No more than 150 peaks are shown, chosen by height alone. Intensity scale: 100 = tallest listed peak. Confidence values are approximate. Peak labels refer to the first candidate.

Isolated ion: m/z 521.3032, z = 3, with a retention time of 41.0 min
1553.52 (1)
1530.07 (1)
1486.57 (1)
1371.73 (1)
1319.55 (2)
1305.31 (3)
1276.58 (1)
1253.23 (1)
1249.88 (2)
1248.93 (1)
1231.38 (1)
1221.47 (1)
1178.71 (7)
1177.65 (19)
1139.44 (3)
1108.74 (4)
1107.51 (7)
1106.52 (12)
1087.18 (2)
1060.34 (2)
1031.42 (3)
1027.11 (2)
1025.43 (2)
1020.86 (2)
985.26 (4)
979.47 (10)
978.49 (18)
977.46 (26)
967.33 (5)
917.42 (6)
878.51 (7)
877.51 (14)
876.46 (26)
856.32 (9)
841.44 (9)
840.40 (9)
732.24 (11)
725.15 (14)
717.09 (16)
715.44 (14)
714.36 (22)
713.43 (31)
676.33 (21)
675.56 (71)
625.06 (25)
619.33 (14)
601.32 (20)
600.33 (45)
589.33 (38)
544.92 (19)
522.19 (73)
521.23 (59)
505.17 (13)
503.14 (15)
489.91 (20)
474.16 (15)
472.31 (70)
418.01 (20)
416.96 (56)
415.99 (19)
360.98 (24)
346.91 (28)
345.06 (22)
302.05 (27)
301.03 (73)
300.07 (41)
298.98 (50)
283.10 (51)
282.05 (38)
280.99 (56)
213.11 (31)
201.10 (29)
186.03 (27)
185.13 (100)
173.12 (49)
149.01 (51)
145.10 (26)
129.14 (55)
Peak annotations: 185.13 -> a2; 213.11 -> b2; 416.96 -> y11 3+; 472.31 -> y4; 544.92 -> y9-H2O 2+; 589.33 -> y10 2+; 600.33 -> y5; 601.32 -> y5 13C; 625.06 -> y11 2+; 675.56 -> y12 2+; 713.43 -> y6; 725.15 -> y13 2+; 876.46 -> y7; 877.51 -> y7 13C; 977.46 -> y8; 978.49 -> y8 13C; 1106.52 -> y9; 1107.51 -> y9 13C; 1177.65 -> y10; 1178.71 -> y10 13C
Peptide candidates:
1. LVTAAETYIKPISR | high
PTMs: none
Elemental formula: C71H120N18O21
Precursor error: +0.1 ppm
Intensity explained: 38%
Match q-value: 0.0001
Precursor neutral mass: 1560.888 Da
Residues whose order the peaks leave open: P11-R14

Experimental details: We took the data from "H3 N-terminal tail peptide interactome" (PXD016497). Sample species: Xenopus laevis. Sample conditions: material: egg extract; extract: biotinylated H3.3 N-terminal tail peptide pull-down, streptavidin beads. Cleaved with trypsin. Instrument used: Orbitrap Fusion. Fragmentation used: HCD. Low-resolution MS/MS; allow 0.5 m/z on fragment masses.